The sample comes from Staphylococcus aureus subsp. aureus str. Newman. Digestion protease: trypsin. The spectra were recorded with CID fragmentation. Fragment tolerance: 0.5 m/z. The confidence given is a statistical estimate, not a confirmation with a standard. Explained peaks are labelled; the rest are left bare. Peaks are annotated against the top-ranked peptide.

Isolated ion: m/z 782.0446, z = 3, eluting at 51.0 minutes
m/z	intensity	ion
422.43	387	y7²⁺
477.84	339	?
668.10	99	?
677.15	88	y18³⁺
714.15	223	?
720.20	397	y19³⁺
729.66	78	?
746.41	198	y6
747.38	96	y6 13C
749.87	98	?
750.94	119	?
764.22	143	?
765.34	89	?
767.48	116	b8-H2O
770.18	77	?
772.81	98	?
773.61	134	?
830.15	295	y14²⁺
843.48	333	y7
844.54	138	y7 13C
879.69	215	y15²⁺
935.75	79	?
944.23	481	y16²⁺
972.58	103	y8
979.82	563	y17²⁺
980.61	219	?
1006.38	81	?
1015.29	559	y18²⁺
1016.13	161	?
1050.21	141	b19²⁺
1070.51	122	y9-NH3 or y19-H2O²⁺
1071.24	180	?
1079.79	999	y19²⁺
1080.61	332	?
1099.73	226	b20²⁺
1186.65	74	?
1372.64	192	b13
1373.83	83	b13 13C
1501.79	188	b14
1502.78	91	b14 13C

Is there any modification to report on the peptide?
No, none.

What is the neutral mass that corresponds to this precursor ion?
A neutral mass of 2343.112 Da follows from (m/z − 1.00728) × 3.

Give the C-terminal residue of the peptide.
K, that is, lysine.

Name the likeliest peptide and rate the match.
SVEAAEVVHSTFDEPPEHHVK
Estimated confidence: 0.99
Alternative assignments: -

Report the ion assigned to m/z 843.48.
m/z 843.48 = y7; the last 7 residues (PPEHHVK), charge 1+.